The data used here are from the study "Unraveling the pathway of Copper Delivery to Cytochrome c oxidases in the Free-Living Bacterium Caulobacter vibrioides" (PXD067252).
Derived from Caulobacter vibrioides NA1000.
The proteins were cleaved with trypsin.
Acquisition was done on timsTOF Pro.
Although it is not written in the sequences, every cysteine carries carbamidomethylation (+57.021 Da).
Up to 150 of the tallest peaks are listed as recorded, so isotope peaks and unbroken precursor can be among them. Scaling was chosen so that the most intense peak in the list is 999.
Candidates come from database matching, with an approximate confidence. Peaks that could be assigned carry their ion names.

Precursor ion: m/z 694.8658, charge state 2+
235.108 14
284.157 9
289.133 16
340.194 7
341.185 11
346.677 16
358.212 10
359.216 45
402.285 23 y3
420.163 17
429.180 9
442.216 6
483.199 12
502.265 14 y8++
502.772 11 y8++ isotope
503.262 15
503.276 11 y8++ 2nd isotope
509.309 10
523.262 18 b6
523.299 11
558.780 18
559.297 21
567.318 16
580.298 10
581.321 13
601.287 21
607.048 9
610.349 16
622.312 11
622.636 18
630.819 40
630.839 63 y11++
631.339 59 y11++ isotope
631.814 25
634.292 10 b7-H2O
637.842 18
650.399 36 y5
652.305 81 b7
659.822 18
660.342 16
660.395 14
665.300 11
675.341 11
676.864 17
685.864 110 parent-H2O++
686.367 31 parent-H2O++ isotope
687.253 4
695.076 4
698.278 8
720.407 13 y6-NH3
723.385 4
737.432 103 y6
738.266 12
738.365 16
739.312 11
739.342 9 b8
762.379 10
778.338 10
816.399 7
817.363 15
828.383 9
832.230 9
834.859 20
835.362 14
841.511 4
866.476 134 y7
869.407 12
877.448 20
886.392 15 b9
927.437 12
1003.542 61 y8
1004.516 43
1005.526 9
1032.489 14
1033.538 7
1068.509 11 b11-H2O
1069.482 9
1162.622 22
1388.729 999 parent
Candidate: AGTGVHESFTVRK (confident, 99%)
Modified residues: none; Chemical formula: C60H97N19O19; Theoretical neutral mass: 1387.7208 Da; Mass error: -2.7 ppm; Bond coverage: 7 of 12; Protein's organism: Caulobacter vibrioides; Residues whose order the peaks leave open: A1-G2, T3-V5, V11-K13